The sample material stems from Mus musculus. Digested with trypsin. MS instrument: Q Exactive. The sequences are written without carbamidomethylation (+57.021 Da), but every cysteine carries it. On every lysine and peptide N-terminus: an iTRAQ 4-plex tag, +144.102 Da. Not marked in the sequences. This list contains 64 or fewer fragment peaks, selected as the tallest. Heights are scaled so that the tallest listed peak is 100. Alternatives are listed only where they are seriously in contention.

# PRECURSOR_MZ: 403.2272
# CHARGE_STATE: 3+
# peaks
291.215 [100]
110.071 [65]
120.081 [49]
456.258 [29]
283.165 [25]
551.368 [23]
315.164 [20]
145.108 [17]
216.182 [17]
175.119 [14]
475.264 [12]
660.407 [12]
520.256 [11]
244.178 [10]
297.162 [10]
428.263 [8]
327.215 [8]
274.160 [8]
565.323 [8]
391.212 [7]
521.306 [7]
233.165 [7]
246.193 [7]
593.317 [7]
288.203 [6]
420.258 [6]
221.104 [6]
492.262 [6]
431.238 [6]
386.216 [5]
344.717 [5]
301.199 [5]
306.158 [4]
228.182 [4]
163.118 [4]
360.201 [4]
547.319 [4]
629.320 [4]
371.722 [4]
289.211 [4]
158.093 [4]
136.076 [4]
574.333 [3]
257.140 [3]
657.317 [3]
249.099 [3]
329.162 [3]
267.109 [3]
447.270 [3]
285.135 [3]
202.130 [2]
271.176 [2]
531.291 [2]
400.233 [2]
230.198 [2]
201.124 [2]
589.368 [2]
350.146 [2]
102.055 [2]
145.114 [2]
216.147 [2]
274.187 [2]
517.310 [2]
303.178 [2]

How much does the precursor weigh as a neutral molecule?
By the relation M = (m/z − 1.00728) × 3, M is 1206.660 Da.

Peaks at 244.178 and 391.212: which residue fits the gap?
Measured gap 147.034 versus residue mass 147.035: a match to methionine (M) with oxidation.

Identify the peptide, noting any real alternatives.
VM[Oxidation]EHFIK
How sure: high, 90%

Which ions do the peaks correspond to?
291.215 (y1 +K); 551.368 (y3 +FI); 344.717 (y4++ +H); 244.178 (b1 +V); 391.212 (b2 +M[Oxidation]); 520.256 (b3 +E); 657.317 (b4 +H); 329.162 (b4++); 274.187 (y1-NH3); 400.233 (y5-H2O++); 327.215 (b2-CH4SO); 456.258 (b3-CH4SO); 593.317 (b4-CH4SO); 216.182 (a1); 492.262 (a3); 629.320 (a4); 249.099 (EH-H2O internal); 257.140 (HF-CO internal); 267.109 (EH internal); 285.135 (HF internal); 102.055 (immonium E); 110.071 (immonium H); 120.081 (immonium F); 145.108 (intact tag)

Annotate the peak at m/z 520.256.
m/z 520.256, ion b3, the first 3 residues (VME), charge 1+.

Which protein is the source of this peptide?
Endoplasmic reticulum chaperone BiP (Hspa5, P20029), residues 263 to 269.

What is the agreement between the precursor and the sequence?
Expected m/z 403.2298; deviation -6.3 ppm.

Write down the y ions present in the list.
y1, y3 and y4.